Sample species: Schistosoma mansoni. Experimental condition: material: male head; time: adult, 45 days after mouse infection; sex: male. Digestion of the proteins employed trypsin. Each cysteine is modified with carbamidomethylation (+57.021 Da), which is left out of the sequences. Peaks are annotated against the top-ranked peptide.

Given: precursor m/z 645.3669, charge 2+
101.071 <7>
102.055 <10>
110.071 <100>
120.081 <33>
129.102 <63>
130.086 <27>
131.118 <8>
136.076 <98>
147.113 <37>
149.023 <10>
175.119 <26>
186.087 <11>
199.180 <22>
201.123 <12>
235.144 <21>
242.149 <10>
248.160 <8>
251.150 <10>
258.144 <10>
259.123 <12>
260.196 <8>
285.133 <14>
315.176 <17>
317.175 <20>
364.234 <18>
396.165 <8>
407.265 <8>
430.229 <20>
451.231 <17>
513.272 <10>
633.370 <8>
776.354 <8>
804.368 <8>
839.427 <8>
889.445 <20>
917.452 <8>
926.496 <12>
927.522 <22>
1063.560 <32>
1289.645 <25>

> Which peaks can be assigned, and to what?
102.055 is imm. E; 110.071 is imm. H; 120.081 is imm. F; 129.102 is y1-18; 130.086 is y1-17; 147.113 is y1; 199.180 is a2; 260.196 is y2; 364.234 is b3; 407.265 is y3; 926.496 is y7; 1063.560 is y8

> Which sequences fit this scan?
IIHFEKDFLK
Conf.: 99%

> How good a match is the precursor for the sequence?
The deviation from the calculated m/z of 645.3663 is +1.0 ppm.

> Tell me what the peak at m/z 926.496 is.
The annotation at m/z 926.496 is y7, which stands for the last 7 residues (FEKDFLK), charge 1+.